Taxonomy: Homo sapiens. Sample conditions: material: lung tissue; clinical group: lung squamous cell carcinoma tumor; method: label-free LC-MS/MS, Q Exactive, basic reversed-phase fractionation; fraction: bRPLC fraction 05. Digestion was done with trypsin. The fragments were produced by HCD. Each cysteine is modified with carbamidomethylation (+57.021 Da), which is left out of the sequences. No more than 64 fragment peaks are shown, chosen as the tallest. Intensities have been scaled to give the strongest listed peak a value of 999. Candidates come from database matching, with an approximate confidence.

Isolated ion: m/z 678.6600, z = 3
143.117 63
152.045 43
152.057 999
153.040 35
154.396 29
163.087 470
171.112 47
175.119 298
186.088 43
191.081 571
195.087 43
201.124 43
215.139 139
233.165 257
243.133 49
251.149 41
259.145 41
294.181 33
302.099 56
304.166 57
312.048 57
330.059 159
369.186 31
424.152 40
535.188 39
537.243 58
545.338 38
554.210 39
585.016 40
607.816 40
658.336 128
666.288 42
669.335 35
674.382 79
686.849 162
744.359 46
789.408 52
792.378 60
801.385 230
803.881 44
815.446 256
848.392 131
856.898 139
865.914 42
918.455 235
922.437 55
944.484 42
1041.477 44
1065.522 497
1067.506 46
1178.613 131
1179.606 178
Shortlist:
#1 [Carbamyl]-FIEGGDGHLFEDEEIKR, 0.99
PTMs: carbamylation on the N-terminus
Elemental formula: C89H132N24O31
Theoretical neutral mass: 2032.9490 Da
Matched intensity: 54%
Bond coverage: 13 of 16
Taxon: Homo sapiens
Precursor neutral mass: 2032.958 Da
Order not fixed by the main ion series: E14-K16
Annotated peaks: a1 163.087, y1 175.119, b1 191.081, GH internal 195.087, IE-28 internal 215.139, IE internal 243.133, HL internal 251.149, b2 304.166, y4 545.338, y10^2 658.336, y5 674.382, y11^2 686.849, y12^2 744.359, y6 789.408, y14-18^2 792.378, y14^2 801.385, y15-18^2 856.898, y15^2 865.914, y7 918.455, y16^2 922.437, y8 1065.522, y9 1178.613